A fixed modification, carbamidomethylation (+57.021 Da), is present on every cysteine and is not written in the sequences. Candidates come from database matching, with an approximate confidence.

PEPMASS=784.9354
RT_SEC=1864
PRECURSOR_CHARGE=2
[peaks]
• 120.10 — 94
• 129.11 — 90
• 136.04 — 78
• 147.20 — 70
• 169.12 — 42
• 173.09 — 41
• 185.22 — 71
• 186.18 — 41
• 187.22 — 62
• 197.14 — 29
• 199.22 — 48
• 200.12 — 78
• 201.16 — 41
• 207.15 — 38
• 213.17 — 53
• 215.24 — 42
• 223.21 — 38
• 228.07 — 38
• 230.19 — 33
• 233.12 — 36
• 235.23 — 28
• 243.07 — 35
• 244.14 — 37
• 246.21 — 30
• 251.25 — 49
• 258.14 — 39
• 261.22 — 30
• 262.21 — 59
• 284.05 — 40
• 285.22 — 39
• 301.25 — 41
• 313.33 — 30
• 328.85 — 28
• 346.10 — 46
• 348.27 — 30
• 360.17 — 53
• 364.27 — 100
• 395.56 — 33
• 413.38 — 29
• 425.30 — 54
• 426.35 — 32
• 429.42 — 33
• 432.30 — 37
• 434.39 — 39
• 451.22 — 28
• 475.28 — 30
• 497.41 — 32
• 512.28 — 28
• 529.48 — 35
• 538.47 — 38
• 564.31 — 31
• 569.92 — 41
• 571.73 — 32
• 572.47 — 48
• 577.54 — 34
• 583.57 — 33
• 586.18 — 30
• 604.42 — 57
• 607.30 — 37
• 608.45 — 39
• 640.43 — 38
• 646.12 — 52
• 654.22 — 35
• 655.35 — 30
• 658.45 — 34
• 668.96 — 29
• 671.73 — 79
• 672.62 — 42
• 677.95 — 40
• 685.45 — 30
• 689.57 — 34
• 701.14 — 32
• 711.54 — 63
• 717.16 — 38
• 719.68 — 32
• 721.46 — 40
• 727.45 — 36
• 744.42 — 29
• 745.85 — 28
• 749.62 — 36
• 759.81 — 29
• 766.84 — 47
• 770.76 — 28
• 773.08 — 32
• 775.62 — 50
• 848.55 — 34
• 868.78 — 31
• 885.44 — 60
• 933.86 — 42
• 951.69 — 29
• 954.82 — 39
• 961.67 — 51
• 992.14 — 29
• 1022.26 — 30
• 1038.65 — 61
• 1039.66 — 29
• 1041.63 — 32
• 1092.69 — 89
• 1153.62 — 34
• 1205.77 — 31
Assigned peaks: 136.04 is Imm-Y, 147.20 is y1, 199.22 is a2, 261.22 is y2, 348.27 is y3, 364.27 is b3, 608.45 is b5, 711.54 is y6, 721.46 is b6, 848.55 is y7, 961.67 is y8, 1092.69 is y9, 1205.77 is y10
ID: LLHLMIHSLYSNK
How sure: 99%
Modified residues: none | Elemental formula: C72H117N19O18S | Calculated mass: 1567.8545 Da | Precursor error: +1.1 ppm | Explained intensity: 17% | Backbone bonds with an ion: 8 of 12 | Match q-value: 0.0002

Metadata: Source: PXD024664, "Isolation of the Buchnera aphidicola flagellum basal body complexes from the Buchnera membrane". Taxonomy: Buchnera aphidicola str. APS (Acyrthosiphon pisum). Buchnera cells isolated from pea aphids, lysed (lysozyme, EDTA, Triton, DNase), pH 10, 5000g spins, 30,000g pellet in TET buffer; SDS-PAGE bands excised; C18 nanoLC-MS/MS on Orbitrap Fusion, HCD; SEQUEST/Proteome Discoverer. Conditions of this sample: strain: APS (symbiont of Acyrthosiphon pisum); material: Buchnera cells isolated from pea aphids; host: Acyrthosiphon pisum line LSR1, 4th instar. Digest: trypsin. The measurements were made on Orbitrap Fusion. Fragments were measured at unit resolution, so match them within 0.5 m/z.